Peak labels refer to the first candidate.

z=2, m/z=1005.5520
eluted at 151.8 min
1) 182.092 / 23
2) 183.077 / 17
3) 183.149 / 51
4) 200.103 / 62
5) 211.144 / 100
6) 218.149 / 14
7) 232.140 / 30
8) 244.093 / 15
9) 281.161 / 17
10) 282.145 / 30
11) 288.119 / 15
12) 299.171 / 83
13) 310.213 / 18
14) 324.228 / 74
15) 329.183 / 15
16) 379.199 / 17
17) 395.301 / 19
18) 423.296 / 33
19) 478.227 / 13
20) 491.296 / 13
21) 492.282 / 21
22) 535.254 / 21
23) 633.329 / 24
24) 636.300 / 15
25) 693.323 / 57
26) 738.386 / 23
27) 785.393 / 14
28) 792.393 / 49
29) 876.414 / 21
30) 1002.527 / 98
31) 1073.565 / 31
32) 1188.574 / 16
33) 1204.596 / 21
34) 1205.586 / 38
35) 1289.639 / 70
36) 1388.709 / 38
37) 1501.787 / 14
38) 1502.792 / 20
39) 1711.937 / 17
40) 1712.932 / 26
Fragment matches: 218.149 is y2 +AK | 478.227 is y4 +ME | 535.254 is y5 +G | 636.300 is y6 +T | 693.323 is y7 +G | 792.393 is y8 +V | 1002.527 is y10 +PI | 1073.565 is y11 +A | 1289.639 is y13 +SE | 1388.709 is y14 +V | 1501.787 is y15 +L | 1711.937 is y17 +PL | 200.103 is b2 +QA | 299.171 is b3 +V | 329.183 is y3-H2O | 182.092 is b2-H2O | 183.077 is b2-NH3 | 281.161 is b3-H2O | 282.145 is b3-NH3 | 379.199 is b4-NH3 | 491.296 is b5-H2O | 492.282 is b5-NH3 | 183.149 is internal PL-CO | 211.144 is internal PL | 288.119 is internal SEA | 310.213 is internal VPL | 324.228 is internal PLL | 423.296 is internal VPLL | 1502.792 is y15 isotope | 1712.932 is y17 isotope
Call: QAVPLLVSEAPIVGTGMEAK
Chance of being right: 0.99
Theoretical neutral mass: 2009.0867 Da
Error: +1.4 ppm
Neutral mass: 2009.089 Da
Order not shown by the fragments: Q1-A2, P4-L5, S8-E9, P11-I12, M17-E18, A19-K20

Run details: Sample origin: Chlorobaculum tepidum TLS. Digestion enzyme: trypsin. Fragmentation was carried out by HCD.